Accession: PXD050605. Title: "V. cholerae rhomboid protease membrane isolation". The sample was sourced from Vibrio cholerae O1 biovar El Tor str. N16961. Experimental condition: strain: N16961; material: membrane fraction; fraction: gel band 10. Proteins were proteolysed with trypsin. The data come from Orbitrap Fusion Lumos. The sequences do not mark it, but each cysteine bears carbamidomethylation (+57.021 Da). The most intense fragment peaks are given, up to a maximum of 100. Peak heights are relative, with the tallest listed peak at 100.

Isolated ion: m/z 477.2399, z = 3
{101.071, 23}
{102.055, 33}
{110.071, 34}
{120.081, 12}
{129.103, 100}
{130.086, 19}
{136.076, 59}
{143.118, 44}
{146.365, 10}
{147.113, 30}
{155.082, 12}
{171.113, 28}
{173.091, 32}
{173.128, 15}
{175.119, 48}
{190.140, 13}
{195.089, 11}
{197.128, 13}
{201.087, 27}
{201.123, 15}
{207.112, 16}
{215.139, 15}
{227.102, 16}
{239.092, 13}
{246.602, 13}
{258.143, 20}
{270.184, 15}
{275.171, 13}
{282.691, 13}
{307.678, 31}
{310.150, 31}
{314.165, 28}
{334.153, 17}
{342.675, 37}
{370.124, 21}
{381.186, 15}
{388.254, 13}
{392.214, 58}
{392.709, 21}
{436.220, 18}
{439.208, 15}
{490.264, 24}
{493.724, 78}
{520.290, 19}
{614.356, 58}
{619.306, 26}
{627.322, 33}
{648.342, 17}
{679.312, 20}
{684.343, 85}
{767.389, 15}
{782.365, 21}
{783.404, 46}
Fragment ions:
y1-H2O: 129.103
imm Y: 136.076
imm H: 110.071
imm E: 102.055
b3: 310.150
y1: 147.113
y5: 619.306
imm Q: 101.071
y6: 782.365
y2-NH3: 258.143
b5: 520.290
y1-NH3: 130.086
b6: 648.342
y2: 275.171
Match: THAPLQYSQEQK, 0.95
Elemental formula: C62H96N18O21; Monoisotopic mass: 1428.6997 Da; Error: -1.3 ppm; Matched intensity: 30%; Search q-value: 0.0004; Observed mass: 1428.698 Da; Order not shown by the fragments: T1-A3, P4-L5, S8-E10